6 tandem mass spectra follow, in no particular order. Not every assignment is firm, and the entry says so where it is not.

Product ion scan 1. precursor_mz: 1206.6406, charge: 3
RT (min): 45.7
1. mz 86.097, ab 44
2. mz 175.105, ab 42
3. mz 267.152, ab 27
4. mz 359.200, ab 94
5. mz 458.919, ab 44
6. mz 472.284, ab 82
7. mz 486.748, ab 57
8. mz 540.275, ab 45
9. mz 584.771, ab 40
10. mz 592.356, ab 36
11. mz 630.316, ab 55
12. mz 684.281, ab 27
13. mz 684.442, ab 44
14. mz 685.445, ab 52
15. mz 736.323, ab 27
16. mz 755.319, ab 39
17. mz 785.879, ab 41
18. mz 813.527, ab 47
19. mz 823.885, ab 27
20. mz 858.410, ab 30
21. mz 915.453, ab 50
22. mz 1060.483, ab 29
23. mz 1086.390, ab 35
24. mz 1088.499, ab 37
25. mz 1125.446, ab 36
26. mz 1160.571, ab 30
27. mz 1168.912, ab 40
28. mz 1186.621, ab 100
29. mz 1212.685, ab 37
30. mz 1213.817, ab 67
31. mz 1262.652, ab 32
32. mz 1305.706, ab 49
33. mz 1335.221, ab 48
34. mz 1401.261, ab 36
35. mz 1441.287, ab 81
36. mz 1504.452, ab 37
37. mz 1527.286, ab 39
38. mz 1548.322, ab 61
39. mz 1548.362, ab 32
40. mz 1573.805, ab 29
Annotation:
86.10 imm. L/I
359.20 y3
472.28 y4
592.36 y10^2
684.44 y6
1548.32 y28^2
1573.81 b28^2
Peptide call: YLDMGTTQVSLATIESILMMTLELEKLVLPSR with a sodium ion in place of a proton (+21.982 Da) (unlocalised) (prob. 40%) or anything else (prob. 60%)

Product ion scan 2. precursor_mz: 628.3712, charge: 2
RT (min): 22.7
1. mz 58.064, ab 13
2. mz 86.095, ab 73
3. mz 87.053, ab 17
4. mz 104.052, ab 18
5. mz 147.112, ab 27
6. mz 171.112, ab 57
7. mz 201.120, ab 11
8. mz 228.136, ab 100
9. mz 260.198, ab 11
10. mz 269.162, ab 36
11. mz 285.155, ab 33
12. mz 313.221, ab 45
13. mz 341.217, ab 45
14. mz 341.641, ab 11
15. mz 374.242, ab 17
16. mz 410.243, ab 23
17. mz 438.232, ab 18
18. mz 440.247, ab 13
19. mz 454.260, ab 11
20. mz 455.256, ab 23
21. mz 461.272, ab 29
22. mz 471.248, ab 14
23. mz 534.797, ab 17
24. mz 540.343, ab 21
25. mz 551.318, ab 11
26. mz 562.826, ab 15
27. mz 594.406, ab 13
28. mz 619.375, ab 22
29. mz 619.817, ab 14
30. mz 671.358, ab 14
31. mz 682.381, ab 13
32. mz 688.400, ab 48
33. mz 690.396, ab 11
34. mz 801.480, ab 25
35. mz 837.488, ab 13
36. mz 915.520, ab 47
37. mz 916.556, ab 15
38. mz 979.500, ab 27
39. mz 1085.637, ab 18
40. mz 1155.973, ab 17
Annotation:
86.10 imm. L/I
147.11 y1
171.11 b2
228.14 b3
260.20 y2
285.16 internal GLN
313.22 a4
341.22 b4
374.24 y3
438.23 b5-17
455.26 b5
461.27 y4
534.80 y10-17^2
551.32 b6-17
562.83 y11-18^2
619.38 p-18^2
682.38 b7
688.40 y6
801.48 y7
915.52 y8
1085.64 y10
Peptide call: LGGLNINISNIK (prob. 75%) or anything else (prob. 25%)

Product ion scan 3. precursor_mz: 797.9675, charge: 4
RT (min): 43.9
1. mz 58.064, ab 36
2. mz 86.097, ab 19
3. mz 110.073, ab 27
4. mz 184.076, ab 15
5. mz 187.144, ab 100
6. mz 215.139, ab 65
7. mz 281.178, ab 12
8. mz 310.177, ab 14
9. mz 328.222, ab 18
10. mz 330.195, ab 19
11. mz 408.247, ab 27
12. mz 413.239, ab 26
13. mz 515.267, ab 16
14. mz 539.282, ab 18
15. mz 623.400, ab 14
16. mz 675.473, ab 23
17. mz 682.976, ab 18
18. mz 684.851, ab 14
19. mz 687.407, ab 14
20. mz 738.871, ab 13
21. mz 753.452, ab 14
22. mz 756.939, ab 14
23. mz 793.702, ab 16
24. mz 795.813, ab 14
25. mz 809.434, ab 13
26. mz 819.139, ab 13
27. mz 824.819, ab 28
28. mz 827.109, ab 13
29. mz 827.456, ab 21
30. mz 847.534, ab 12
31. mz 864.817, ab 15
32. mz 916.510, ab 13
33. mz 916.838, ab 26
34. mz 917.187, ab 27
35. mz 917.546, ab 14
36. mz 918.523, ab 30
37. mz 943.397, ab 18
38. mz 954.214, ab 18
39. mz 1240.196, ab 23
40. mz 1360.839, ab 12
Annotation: -
Peptide call: no reliable match

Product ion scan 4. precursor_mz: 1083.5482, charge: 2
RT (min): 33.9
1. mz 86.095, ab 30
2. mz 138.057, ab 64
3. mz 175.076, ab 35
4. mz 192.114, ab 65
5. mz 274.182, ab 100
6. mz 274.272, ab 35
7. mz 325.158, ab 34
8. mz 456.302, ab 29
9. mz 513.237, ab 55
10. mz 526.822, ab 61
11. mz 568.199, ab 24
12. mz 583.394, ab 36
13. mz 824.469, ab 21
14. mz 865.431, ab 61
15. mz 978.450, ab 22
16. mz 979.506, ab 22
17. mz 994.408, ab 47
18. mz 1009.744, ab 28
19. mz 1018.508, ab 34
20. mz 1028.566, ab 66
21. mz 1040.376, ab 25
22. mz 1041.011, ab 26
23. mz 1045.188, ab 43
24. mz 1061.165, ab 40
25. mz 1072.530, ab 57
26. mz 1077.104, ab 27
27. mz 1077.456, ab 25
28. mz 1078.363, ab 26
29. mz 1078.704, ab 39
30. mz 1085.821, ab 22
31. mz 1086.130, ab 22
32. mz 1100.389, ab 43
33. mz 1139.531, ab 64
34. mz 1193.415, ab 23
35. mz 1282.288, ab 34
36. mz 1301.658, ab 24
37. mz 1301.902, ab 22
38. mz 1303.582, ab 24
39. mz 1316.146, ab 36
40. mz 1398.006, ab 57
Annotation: -
Peptide call: unassigned

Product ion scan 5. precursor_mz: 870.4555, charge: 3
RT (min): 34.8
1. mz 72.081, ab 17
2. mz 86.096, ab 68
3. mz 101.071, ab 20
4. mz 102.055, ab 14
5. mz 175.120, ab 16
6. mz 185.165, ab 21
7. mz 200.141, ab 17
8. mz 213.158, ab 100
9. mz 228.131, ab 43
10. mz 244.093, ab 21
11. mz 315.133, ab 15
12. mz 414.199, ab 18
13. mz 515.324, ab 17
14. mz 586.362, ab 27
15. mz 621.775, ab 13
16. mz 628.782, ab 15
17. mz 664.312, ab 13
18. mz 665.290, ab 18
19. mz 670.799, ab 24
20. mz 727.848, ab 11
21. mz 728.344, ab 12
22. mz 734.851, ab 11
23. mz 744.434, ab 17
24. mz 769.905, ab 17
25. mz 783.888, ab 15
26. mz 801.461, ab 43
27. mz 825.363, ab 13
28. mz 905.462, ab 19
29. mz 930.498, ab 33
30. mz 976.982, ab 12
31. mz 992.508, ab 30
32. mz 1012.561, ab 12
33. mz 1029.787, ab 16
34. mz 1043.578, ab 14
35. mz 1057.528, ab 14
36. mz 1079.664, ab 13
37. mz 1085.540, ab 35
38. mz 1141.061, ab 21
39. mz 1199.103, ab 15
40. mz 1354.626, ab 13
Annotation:
72.08 imm. V
86.10 imm. L/I
101.07 imm. Q
102.06 imm. E
175.12 y1
185.17 a2
213.16 b2
414.20 internal VQGE
515.32 y4
586.36 y5
744.43 y7
801.46 y8
930.50 y9
992.51 y18^2
1043.58 y10
1085.54 y20^2
1141.06 y21-17^2
1199.10 y22^2
Peptide call: IVVQGEPGDEFFIILEGSAAVLQR + a sodium ion in place of a proton (+21.982 Da) (site open) (prob. 40%) or anything else (prob. 60%)

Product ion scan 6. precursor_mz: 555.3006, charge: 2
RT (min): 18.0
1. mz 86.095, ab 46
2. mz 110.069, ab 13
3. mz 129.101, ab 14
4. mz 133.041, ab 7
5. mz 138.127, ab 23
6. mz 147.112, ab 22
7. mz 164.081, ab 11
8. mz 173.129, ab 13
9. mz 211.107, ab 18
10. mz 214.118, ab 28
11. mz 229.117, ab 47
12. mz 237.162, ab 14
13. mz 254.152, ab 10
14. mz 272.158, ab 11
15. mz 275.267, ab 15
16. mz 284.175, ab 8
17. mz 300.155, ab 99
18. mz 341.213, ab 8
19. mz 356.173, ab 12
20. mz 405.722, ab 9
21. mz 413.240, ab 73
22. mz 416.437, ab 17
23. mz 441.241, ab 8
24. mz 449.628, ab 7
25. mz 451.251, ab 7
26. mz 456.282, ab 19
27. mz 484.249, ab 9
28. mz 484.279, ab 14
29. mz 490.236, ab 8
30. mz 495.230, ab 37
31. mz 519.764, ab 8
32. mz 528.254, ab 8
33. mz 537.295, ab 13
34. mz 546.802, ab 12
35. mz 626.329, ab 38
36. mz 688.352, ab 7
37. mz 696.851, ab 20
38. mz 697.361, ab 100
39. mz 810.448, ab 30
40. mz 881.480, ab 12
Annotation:
86.10 imm. L/I
110.07 imm. H
129.10 y1-18
147.11 y1
211.11 b2-18
214.12 internal AAA
229.12 b2
272.16 a3
284.18 y2
300.16 b3
405.72 y8^2
413.24 b4
441.24 y9^2
456.28 a5
484.25 y4
484.28 b5
537.30 b6-18
626.33 y6
697.36 y7
810.45 y8
881.48 y9
Peptide call: (fo)-SLALAAAAEHK (prob. 90%)
Explained intensity: 72%
From protein: Sperm equatorial segment protein 1 (SPESP1, A0A9L0RL64)
Species: Equus caballus

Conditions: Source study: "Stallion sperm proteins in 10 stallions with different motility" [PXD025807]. The sample originates from Equus caballus. Digestion enzyme: trypsin. Fragmented by CID.